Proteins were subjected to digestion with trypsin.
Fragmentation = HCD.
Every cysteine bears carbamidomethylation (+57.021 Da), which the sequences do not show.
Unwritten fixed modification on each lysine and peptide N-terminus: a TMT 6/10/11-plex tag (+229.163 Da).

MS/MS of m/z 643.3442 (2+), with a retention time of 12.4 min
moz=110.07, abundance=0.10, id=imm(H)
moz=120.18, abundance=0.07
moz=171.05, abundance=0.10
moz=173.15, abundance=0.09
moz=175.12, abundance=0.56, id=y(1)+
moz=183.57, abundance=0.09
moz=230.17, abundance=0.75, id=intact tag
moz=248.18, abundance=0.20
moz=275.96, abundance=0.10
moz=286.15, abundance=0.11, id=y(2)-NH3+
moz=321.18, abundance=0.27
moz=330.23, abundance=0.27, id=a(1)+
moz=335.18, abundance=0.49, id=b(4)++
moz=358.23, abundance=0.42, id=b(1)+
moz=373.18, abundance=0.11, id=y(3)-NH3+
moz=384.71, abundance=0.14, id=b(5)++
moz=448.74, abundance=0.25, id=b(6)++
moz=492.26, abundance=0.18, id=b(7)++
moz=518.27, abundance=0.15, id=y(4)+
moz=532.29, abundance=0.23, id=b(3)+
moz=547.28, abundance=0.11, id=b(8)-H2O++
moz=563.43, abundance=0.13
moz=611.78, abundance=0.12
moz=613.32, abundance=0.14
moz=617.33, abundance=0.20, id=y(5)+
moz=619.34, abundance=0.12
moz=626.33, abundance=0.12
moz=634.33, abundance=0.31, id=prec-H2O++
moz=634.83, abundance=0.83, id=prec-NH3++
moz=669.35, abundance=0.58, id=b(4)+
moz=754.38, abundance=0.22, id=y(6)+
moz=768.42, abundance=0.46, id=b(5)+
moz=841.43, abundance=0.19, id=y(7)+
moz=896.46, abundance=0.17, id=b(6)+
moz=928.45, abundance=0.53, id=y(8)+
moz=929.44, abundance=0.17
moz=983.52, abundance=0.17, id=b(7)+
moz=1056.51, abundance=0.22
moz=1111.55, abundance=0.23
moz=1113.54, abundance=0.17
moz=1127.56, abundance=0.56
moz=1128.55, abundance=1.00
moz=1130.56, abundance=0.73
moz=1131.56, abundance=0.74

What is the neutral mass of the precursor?
It comes to 1284.674 Da, via (m/z − 1.00728) × 2.

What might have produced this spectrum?
1. QSSHVQSQR (0.99)

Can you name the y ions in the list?
y1, y4, y5, y6, y7 and y8.

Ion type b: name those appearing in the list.
b1, b3, b4, b5, b6 and b7.

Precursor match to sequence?
The calculated m/z equals 643.3442; accordingly, the error equals +0.1 ppm.